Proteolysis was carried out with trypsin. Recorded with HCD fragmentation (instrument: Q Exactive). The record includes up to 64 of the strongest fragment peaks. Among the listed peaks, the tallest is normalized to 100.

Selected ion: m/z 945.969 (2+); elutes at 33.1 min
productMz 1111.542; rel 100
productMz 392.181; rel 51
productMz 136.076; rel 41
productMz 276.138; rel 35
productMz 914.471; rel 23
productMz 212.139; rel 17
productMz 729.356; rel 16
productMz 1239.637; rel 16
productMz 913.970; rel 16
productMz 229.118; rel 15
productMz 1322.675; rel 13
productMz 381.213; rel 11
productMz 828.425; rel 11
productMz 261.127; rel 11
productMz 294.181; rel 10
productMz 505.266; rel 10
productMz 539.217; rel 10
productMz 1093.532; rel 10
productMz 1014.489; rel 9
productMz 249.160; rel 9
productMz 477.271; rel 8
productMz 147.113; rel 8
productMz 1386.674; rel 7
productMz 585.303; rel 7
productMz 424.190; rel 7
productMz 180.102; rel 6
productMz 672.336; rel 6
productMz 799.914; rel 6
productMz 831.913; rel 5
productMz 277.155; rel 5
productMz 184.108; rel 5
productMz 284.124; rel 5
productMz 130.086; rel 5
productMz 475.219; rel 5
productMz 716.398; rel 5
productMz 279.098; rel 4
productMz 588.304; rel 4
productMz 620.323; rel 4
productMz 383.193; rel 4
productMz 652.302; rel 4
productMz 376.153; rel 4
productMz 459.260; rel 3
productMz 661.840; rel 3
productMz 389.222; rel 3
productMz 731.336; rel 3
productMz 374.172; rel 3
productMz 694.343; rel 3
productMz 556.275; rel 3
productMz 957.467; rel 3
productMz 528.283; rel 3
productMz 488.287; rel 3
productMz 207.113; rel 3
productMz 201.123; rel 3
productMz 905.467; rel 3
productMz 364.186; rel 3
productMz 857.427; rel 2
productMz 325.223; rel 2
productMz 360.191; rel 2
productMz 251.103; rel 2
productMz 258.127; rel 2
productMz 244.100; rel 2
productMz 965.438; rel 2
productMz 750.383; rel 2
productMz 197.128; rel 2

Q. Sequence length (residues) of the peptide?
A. Length: 17 residues.

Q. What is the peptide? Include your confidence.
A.
#1 IDYIM(+15.99)KPGEVGSGFSFK | 99%

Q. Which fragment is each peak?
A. {"130.086": "y1-NH3", "136.076": "imm Y", "147.113": "y1", "201.123": "a2", "229.118": "b2", "251.103": "DY-CO internal", "261.127": "IM(+15.99) internal", "276.138": "M(+15.99)K internal", "277.155": "y2-NH3", "279.098": "DY internal", "284.124": "PGE internal", "294.181": "y2", "364.186": "a3", "374.172": "b3-H2O", "381.213": "y3", "383.193": "PGEV internal", "389.222": "IM(+15.99)K internal", "392.181": "b3", "424.190": "YIM(+15.99) internal", "477.271": "a4", "505.266": "b4", "528.283": "y4", "539.217": "DYIM(+15.99) internal", "556.275": "y11++", "585.303": "y5", "588.304": "b5-CH4SO", "620.323": "y12++", "652.302": "b5", "672.336": "y6", "716.398": "b6-CH4SO", "729.356": "y7", "750.383": "y14++", "799.914": "y15-CH4SO++", "828.425": "y8", "831.913": "y15++", "913.970": "prec-CH4SO++", "914.471": "prec-CH4SO++ M+1", "957.467": "y9", "1014.489": "y10", "1093.532": "y11-H2O", "1111.542": "y11", "1239.637": "y12", "1322.675": "y13-CH4SO", "1386.674": "y13"}

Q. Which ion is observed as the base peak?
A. m/z 1111.542 is assigned as y11, that is, the last 11 residues (PGEVGSGFSFK), charge 1+.

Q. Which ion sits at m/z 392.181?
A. For m/z 392.181, the assignment is b3: the first 3 residues (IDY), charge 1+.

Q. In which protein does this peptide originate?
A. Elongation factor G (fusA, B6ENH1), residues 506 to 522.